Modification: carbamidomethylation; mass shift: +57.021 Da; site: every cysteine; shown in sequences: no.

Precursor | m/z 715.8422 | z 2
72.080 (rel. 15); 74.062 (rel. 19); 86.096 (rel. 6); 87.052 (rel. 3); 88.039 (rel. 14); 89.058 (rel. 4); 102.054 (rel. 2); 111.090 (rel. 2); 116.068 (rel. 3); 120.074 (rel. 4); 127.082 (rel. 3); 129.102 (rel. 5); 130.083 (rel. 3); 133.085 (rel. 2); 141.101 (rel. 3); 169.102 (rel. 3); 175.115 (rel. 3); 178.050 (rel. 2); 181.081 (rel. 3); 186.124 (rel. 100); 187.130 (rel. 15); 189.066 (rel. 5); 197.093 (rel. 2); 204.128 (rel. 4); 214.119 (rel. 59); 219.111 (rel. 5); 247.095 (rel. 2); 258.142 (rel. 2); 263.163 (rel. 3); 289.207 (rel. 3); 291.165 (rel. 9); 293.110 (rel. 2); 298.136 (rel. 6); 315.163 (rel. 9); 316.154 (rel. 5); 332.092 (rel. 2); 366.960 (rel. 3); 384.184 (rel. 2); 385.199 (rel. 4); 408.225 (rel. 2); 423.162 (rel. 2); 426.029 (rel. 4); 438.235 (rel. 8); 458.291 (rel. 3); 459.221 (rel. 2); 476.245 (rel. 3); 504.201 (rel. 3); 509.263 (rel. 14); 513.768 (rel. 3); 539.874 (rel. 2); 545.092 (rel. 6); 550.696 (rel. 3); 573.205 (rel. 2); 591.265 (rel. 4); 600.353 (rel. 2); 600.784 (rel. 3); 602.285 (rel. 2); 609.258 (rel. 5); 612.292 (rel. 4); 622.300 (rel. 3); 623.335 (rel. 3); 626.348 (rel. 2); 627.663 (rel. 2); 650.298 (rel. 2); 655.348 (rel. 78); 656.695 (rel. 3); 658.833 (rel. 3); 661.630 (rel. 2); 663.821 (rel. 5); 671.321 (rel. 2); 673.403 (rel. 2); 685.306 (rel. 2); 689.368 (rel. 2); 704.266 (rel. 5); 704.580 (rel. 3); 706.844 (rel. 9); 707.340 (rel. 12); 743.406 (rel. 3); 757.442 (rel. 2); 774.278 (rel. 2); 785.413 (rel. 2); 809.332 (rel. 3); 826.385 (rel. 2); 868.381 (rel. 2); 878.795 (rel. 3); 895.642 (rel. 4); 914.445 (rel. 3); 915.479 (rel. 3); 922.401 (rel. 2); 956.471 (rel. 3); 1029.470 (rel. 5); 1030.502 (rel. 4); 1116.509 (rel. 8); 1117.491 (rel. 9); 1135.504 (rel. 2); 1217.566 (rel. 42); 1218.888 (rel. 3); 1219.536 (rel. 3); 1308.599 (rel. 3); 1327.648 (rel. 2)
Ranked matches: {"NVTSDEYLAFSGK": "secure, 99%"}
Modifications: none
Chemical formula: C63H95N15O23
Theoretical neutral mass: 1429.6725 Da
Error: -1.9 ppm
Explained intensity: 53%
Bond coverage: 10 of 12
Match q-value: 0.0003
Measured neutral mass: 1429.670 Da
Stretches of unproven order: S11-K13
Assignments: 72.080 (V immonium) | 86.096 (L/I immonium) | 88.039 (D immonium) | 102.054 (E immonium) | 129.102 (y1-H2O) | 130.083 (y1-NH3) | 186.124 (a2) | 197.093 (b2-NH3) | 214.119 (b2) | 219.111 (AF internal) | 291.165 (y3) | 293.110 (EY internal) | 298.136 (b3-NH3) | 315.163 (b3) | 384.184 (b4-H2O) | 438.235 (y4) | 509.263 (y5) | 600.784 (y11-NH3(2+)) | 650.298 (y12-NH3(2+)) | 658.833 (y12(2+)) | 706.844 (precursor-H2O(2+)) | 707.340 (precursor-NH3(2+)) | 785.413 (y7) | 809.332 (b7) | 914.445 (y8) | 922.401 (b8) | 1029.470 (y9) | 1116.509 (y10) | 1217.566 (y11)

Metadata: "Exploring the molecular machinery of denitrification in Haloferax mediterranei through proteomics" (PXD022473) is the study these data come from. Taxonomy: Haloferax mediterranei ATCC 33500. Sample details: strain: R-4 (ATCC 33500); material: membrane fraction (detergent micelles); genotype: wild type; treatment: anaerobic with 50 mM nitrate (denitrifying); time: 6 days anaerobic incubation; medium: 20% salt water with 0.5% yeast extract; extract: Triton X-100 solubilised membrane proteins; method: reversed-phase peptide LC, positive ESI QTOF, Auto MS/MS. Protein digestion was performed with trypsin. Precursors were fragmented using CID.